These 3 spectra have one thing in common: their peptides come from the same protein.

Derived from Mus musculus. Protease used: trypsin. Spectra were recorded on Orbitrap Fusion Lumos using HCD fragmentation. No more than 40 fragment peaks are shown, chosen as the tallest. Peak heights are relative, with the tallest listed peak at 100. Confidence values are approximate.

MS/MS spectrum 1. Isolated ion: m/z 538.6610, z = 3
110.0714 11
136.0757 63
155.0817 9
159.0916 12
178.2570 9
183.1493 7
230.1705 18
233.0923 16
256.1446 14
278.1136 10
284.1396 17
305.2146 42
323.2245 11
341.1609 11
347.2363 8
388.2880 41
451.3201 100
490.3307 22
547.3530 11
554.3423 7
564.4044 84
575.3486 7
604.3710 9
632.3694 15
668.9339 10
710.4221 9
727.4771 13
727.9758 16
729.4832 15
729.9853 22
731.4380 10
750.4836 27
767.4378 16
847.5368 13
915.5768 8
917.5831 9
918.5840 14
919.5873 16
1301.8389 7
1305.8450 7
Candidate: YNK(tmtpro)GPWLK(tmtpro)
Probability: 0.99
Explained peaks:
- 136.0757: Y immonium
- 155.0817: internal GP
- 159.0916: W immonium
- 256.1446: internal PW-28
- 278.1136: b2
- 284.1396: internal PW
- 305.2146: intact tag
- 341.1609: internal GPW
- 451.3201: y1
- 490.3307: internal K(tmtpro)G
- 547.3530: internal NK(tmtpro)
- 564.4044: y2
- 604.3710: internal NK(tmtpro)G
- 668.9339: y6^2
- 710.4221: b3
- 750.4836: y3
- 767.4378: b4
- 847.5368: y4

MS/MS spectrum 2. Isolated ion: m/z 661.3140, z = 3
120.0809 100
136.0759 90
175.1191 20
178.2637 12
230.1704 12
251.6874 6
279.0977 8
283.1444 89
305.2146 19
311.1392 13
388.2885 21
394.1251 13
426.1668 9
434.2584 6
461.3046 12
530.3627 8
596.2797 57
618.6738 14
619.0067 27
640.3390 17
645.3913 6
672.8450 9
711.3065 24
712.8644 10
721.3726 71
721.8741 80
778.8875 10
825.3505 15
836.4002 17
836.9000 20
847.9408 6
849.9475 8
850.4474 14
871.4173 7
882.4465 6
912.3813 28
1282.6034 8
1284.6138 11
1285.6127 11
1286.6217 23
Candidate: FYDDPK(tmtpro)SNDGNSYR
Probability: 0.99
Explained peaks:
- 120.0809: F immonium
- 136.0759: Y immonium
- 175.1191: y1
- 279.0977: internal YD
- 283.1444: a2
- 305.2146: intact tag
- 311.1392: b2
- 394.1251: internal YDD
- 426.1668: b3
- 530.3627: internal PK(tmtpro)
- 596.2797: y5
- 645.3913: internal DPK(tmtpro)
- 672.8450: y9^2
- 711.3065: y6
- 712.8644: y10-17^2
- 721.3726: y10^2
- 721.8741: y10^2 isotope
- 778.8875: y11^2
- 825.3505: y7
- 836.4002: y12^2
- 836.9000: y12^2 isotope
- 912.3813: y8

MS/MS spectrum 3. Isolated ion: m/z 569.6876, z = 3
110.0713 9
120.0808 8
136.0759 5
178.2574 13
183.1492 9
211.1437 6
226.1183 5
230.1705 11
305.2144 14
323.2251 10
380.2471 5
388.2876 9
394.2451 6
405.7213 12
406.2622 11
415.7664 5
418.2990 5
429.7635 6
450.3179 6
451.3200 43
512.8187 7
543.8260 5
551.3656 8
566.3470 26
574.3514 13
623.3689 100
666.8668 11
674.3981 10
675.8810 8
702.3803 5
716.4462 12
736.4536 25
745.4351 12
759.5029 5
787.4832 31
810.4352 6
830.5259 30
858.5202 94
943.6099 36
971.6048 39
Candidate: LRYGLLAAILGDK(tmtpro)
Probability: 0.99
Explained peaks:
- 136.0759: Y immonium
- 305.2144: intact tag
- 394.2451: b7^2
- 429.7635: b8^2
- 451.3200: y1
- 566.3470: y2
- 623.3689: y3
- 716.4462: b6
- 736.4536: y4
- 787.4832: b7
- 830.5259: a8
- 858.5202: b8
- 943.6099: a9
- 971.6048: b9

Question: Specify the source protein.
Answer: NADH dehydrogenase [ubiquinone] 1 alpha subcomplex subunit 10, mitochondrial (Ndufa10, Q99LC3).

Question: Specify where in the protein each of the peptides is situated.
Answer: LRYGLLAAILGDK (36-48), FYDDPKSNDGNSYR (117-130), YNKGPWLK (278-285).

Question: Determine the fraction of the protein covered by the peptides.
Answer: The coverage comes to 35 of 355 residues, or 10%.